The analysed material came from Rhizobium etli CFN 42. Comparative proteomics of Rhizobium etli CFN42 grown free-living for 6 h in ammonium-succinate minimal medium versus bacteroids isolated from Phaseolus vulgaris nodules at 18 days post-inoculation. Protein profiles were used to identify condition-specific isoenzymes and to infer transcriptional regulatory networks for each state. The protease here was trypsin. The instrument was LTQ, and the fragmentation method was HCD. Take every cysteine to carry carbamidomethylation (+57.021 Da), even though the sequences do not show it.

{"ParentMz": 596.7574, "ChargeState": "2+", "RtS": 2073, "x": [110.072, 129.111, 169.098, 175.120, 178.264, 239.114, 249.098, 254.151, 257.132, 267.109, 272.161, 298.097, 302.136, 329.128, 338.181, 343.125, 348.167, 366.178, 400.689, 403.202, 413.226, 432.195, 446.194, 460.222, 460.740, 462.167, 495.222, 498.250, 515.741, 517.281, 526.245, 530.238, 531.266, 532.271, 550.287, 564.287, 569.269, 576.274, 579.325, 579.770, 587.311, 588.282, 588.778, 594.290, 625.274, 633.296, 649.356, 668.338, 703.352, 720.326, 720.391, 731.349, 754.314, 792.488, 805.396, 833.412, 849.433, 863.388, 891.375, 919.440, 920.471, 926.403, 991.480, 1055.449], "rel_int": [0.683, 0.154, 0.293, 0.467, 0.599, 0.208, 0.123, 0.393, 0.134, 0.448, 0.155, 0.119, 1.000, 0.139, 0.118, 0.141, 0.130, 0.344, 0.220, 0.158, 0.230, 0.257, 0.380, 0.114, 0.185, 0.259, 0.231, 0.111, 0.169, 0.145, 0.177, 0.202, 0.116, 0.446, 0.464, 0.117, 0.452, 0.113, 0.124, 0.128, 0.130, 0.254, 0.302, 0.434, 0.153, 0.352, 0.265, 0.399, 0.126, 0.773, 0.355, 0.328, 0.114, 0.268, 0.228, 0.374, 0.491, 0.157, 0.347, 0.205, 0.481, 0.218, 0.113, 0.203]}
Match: HEVEVHCPAD (near certain)
Molecular formula: C49H73N15O18S
Theoretical neutral mass: 1191.4979 Da
Error: +2.0 ppm
Explained intensity: 35%
Backbone bonds with an ion: 8 of 9
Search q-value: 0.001
Residues whose order the peaks leave open: P8-A9
What each peak is: 110.072 = immonium H, 239.114 = a2, 249.098 = b2-H2O, 267.109 = b2, 302.136 = y3, 329.128 = internal CPA, 338.181 = a3, 348.167 = b3-H2O, 366.178 = b3, 446.194 = b7++, 462.167 = y4, 495.222 = b4, 530.238 = b9++, 576.274 = b5-H2O, 594.290 = b5, 703.352 = a6, 731.349 = b6, 863.388 = a7, 891.375 = b7, 926.403 = y8, 1055.449 = y9